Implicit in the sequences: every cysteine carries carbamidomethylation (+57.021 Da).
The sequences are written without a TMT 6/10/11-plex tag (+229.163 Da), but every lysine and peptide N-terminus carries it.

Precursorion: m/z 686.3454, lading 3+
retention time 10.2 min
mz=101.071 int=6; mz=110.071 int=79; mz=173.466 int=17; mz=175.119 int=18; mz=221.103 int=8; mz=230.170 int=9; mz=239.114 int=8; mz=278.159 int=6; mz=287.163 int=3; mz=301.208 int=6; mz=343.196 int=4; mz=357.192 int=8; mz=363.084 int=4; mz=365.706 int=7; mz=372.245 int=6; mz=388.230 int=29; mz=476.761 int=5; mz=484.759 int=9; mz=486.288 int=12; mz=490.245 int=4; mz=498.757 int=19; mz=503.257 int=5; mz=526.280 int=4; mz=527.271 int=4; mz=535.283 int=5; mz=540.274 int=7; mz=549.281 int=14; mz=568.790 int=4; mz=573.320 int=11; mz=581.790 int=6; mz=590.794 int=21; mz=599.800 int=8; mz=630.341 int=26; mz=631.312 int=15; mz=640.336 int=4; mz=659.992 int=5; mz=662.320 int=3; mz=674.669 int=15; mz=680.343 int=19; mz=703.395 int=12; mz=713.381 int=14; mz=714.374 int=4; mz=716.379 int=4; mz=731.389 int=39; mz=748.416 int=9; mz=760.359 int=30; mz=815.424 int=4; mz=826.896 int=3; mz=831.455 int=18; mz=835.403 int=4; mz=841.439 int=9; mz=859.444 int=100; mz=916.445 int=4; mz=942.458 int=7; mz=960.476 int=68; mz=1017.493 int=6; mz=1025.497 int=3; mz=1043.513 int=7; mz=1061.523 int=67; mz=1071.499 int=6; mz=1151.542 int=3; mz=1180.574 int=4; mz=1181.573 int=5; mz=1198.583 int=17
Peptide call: AANSGTQHTTVEQDNVR, 99%
Elemental formula: C80[13C]4H138N27[15N]O32
Calculated monoisotopic mass: 2056.0136 Da
Cleavages seen: 15 of 16
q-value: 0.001
Observed mass: 2056.014 Da
Order not fixed by the main ion series: N15-V16
Fragment assignments:
b7	859.44
imm(H)	110.07
y8	960.48
y9	1061.52
b6	731.39
y6	760.36
y3	388.23
b5	630.34
b10-H2O(2+)	590.79
b8(2+)	498.76
p-H2O(3+)	680.34
a7	831.46
y1	175.12
y5	631.31
b9(2+)	549.28
b6-H2O	713.38
a6	703.40
b3	486.29
b4	573.32
tag ion	230.17
b7-H2O	841.44
int HT-H2O	221.10
int HT	239.11
b10(2+)	599.80
b9-H2O(2+)	540.27
y8-H2O	942.46
y9-H2O	1043.51
b2	372.25
imm(Q)	101.07
b1	301.21
b10-NH3	1181.57
y4	503.26
b8-NH3(2+)	490.25
b11-H2O(2+)	640.34
b14(2+)	835.40
b14-NH3(2+)	826.90

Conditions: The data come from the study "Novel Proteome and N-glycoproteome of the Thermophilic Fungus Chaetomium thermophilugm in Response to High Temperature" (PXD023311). Species of origin: Thermochaetoides thermophila. Recorded for this sample: strain: CGMCC 3.17990; material: mycelium; medium: CCM medium; time: 3 days growth; temperature: 30, 50 and 55 °C mixed in one TMT set; fraction: 2. Digested with trypsin. How were the spectra acquired? On Q Exactive Plus, using HCD.